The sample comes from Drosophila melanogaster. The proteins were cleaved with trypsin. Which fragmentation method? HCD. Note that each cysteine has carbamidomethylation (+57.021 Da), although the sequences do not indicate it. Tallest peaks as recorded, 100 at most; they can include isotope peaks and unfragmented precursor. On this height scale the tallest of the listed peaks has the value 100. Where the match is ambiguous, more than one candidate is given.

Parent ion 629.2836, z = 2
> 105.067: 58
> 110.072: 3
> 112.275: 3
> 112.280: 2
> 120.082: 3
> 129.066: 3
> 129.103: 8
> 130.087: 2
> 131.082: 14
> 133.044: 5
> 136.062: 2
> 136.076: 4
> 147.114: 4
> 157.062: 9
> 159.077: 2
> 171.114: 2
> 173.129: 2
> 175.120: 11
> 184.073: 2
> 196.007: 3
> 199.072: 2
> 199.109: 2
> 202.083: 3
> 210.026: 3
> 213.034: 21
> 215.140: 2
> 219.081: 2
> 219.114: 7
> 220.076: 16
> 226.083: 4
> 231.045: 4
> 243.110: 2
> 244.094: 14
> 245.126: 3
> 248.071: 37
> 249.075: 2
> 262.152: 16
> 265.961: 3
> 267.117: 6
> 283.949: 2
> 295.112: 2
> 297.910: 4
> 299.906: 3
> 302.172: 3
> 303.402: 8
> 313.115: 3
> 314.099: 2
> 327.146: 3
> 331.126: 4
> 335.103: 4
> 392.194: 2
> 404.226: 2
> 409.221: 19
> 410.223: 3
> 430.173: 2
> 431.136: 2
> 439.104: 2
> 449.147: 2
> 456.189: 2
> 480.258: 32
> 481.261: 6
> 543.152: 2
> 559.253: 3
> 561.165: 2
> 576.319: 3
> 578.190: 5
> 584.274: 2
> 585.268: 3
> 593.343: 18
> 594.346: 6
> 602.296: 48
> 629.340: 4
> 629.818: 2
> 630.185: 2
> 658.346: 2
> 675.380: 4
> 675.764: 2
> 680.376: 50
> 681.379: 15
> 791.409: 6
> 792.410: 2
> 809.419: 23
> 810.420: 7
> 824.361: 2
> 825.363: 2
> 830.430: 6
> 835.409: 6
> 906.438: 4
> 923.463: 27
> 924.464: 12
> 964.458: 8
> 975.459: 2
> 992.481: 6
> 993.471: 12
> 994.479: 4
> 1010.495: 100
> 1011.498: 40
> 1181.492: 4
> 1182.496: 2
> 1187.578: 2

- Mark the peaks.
  y1+ +R: 175.12
y2+ +S: 262.15
y3+ +F: 409.22
y4+ +A: 480.26
y5+ +L: 593.34
y6+ +S: 680.38
y7+ +E: 809.42
y8+ +N: 923.46
y9+ +S: 1010.50
b2+ +SC: 248.07
b3+ +S: 335.10
b4+ +N: 449.15
b5+ +E: 578.19
y2-NH3+: 245.13
y3-NH3+: 392.19
y5-NH3+: 576.32
y7-H2O+: 791.41
y8-NH3+: 906.44
y9-H2O+: 992.48
y9-NH3+: 993.47
b4-H2O+: 431.14
b5-NH3+: 561.17
a2+: 220.08
internal SN-H2O: 184.07
internal SN: 202.08
internal AF: 219.11
internal NE-H2O: 226.08
internal NE: 244.09
internal SNE-H2O: 313.12
internal SNE: 331.13
imm F: 120.08
imm C(cam): 133.04
b2+ iso1: 249.08
y3+ iso1: 410.22
y4+ iso1: 481.26
y5+ iso1: 594.35
y6+ iso1: 681.38
y7-H2O+ iso1: 792.41
y7+ iso1: 810.42
y8+ iso1: 924.46
y9-NH3+ iso1: 994.48
y9+ iso1: 1011.50

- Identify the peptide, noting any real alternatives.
  SCSNESLAFSR (0.99)

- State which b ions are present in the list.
  b2, b3, b4 and b5.